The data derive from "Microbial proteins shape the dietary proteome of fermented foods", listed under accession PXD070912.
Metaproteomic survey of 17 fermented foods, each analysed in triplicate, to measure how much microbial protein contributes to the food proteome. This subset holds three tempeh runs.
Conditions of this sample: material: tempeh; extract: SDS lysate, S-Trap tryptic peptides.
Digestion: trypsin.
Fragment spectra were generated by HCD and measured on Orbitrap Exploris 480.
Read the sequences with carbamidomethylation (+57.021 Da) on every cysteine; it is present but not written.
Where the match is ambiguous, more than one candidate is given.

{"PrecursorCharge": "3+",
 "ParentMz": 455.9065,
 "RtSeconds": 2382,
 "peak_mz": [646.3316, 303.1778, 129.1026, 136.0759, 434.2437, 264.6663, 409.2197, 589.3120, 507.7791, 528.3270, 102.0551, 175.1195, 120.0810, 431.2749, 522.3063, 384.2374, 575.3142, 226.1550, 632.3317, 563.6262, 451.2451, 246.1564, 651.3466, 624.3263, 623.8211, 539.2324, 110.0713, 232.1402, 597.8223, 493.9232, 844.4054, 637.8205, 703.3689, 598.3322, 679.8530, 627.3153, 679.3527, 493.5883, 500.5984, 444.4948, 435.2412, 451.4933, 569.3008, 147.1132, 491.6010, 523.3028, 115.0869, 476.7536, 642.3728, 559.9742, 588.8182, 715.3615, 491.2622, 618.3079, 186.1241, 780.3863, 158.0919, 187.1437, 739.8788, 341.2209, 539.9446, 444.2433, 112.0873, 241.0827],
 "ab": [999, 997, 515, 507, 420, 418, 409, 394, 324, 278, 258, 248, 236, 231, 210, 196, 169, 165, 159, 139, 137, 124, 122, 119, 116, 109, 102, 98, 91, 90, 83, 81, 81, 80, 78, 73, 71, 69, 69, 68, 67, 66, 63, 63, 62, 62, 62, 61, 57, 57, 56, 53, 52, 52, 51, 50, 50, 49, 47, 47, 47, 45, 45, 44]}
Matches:
1. KQSELEEIYAR: confident
Intensity explained: 23%
Observed mass: 1364.698 Da
Order taken from the database: K1-L5
Fragment matches:
102.0551  imm(E)
112.0873  imm(R-NH3)
120.0810  b2-H2O++
136.0759  imm(Y)
158.0919  y1-NH3+
175.1195  y1+
246.1564  y2+
409.2197  y3+
522.3063  y4+
651.3466  y5+
715.3615  b6+
780.3863  y6+
844.4054  b7+